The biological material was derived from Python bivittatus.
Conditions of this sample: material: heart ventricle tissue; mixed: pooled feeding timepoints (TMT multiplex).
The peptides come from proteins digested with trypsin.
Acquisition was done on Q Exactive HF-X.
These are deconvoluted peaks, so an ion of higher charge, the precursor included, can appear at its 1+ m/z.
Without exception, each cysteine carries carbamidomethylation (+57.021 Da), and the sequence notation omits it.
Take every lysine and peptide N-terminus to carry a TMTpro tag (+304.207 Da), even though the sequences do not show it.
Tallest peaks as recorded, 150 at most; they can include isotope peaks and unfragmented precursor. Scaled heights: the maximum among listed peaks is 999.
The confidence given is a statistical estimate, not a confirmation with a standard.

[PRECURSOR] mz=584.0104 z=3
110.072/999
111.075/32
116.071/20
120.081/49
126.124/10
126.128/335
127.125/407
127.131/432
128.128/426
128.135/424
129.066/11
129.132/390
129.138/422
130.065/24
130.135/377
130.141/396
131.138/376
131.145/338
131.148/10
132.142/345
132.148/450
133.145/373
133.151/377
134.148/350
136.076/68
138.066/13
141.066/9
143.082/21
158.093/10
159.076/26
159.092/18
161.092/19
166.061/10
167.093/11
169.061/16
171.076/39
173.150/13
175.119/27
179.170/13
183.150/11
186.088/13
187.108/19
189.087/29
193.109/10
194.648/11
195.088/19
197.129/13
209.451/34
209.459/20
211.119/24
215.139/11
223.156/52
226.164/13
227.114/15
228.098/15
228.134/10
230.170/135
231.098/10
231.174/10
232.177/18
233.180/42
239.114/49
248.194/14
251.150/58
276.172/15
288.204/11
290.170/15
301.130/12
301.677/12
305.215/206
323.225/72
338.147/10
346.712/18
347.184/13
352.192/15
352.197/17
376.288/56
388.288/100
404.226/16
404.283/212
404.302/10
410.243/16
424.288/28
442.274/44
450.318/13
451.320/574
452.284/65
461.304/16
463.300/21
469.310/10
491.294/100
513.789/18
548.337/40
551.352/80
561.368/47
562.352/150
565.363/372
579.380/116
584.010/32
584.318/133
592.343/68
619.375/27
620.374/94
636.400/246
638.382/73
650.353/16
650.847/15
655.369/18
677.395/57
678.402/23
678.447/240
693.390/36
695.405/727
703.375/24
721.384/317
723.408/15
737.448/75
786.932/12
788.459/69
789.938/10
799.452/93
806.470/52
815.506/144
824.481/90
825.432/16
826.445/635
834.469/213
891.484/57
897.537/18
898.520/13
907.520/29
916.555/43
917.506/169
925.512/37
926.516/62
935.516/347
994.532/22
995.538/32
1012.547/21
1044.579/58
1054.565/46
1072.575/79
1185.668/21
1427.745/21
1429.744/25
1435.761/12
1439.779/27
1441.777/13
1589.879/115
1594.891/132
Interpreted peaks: 110.072 (H immonium), 111.075 (H immonium isotope), 126.124 (reporter ion), 126.128 (reporter ion), 127.125 (reporter ion), 127.131 (reporter ion), 128.128 (reporter ion), 128.135 (reporter ion), 129.132 (reporter ion), 129.138 (reporter ion), 130.135 (reporter ion), 130.141 (reporter ion), 131.138 (reporter ion), 131.145 (reporter ion), 131.148 (reporter ion), 132.142 (reporter ion), 132.148 (reporter ion), 133.145 (reporter ion), 133.151 (reporter ion), 134.148 (reporter ion), 159.092 (W immonium), 197.129 (internal LT-H2O), 211.119 (internal TH-CO), 215.139 (internal LT), 223.156 (internal HL-CO), 226.164 (y1++), 228.134 (internal LN), 231.098 (internal TE), 239.114 (internal TH), 251.150 (internal HL), 305.215 (whole tag), 352.197 (internal LTH), 451.320 (y1), 463.300 (a1), 491.294 (b1), 548.337 (y2-NH3), 565.363 (y2), 584.010 (p+++), 592.343 (b2), 650.353 (b8++), 678.447 (y3), 693.390 (a3), 703.375 (b3-H2O), 721.384 (b3), 806.470 (a4), 815.506 (y4), 834.469 (b4), 907.520 (a5), 916.555 (y5), 917.506 (b5-H2O), 935.516 (b5), 1044.579 (a6), 1054.565 (b6-H2O), 1072.575 (b6), 1185.668 (b7)
What it could be:
- WTELTHLNK (0.99)
Modified residues: only the fixed ones | Elemental formula: C68[13C]14H130N16[15N]4O21 | Monoisotopic mass: 1749.0070 Da | Error: +1.3 ppm | Matched intensity: 68% | Source protein: Protein sidekick-2 isoform X3 (SDK2, A0A9F5N1J1) | Position in protein: 1490-1498 | Species: Python bivittatus | Precursor neutral mass: 1749.009 Da